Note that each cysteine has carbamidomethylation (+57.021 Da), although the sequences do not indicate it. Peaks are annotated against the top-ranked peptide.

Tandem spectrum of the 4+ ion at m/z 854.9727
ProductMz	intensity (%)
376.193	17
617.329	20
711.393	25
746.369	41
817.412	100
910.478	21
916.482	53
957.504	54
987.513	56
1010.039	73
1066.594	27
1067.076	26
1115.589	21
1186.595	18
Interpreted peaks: 376.193 is y3; 617.329 is y5; 746.369 is y6; 817.412 is y7; 916.482 is y8; 987.513 is y9; 1115.589 is y10; 1186.595 is y11; 910.478 is b16++; 1010.039 is b18++; 1066.594 is b19++; 711.393 is b19+++
ID: KQVQLNILEVKNPEADAQLVAQAVAEQLSNR (90%)
Mods: none
Chemical formula: C147H250N44O49
Monoisotopic mass: 3415.8423 Da
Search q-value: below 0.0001
From protein: Small ribosomal subunit protein uS3 (rpsC, A0A9R0NRB5)
Residues: 96-126
Taxon: Amycolatopsis mediterranei
Precursor neutral mass: 3415.862 Da

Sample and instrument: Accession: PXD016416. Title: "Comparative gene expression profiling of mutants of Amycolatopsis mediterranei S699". Species sampled: Amycolatopsis mediterranei S699. The sample: material: cells. Enzyme: trypsin. Spectra were acquired on Q Exactive.